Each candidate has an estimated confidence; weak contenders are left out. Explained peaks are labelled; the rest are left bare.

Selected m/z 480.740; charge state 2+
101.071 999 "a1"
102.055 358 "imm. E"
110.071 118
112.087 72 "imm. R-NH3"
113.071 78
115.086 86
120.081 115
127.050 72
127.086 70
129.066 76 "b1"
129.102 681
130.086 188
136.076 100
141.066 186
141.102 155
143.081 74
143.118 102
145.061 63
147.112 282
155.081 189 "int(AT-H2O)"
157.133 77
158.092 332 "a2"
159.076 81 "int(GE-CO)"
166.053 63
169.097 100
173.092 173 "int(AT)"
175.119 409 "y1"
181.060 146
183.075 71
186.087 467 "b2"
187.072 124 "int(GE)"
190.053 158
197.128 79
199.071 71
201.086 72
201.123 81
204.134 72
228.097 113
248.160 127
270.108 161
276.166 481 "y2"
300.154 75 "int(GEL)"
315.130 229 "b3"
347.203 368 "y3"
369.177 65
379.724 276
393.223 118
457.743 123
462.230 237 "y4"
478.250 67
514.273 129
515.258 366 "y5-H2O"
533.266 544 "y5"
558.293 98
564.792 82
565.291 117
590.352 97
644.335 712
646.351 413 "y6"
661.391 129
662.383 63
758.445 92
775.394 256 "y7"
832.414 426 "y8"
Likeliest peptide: (cam)-AGELADATR - highly likely
Modifications: carbamidomethylation on the N-terminus
Chemical formula: C38H65N13O16
Theoretical neutral mass: 959.4672 Da
Share of listed intensity explained: 53%
Bond coverage: 8 of 8
Protein match: Uncharacterized protein (D9Q98_008180, A0A9D4YSZ8)
Residues: 210-218
Protein's organism: Chlorella vulgaris
Observed mass: 959.465 Da

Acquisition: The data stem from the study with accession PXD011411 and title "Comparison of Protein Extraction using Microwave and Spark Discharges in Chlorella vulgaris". Sample origin: Chlorella vulgaris. Sample conditions: material: whole cells; treatment: spark discharge; extract: pellet; time: directly processed. The proteins underwent trypsin digestion. Mass spectrometer Q Exactive, fragmentation HCD.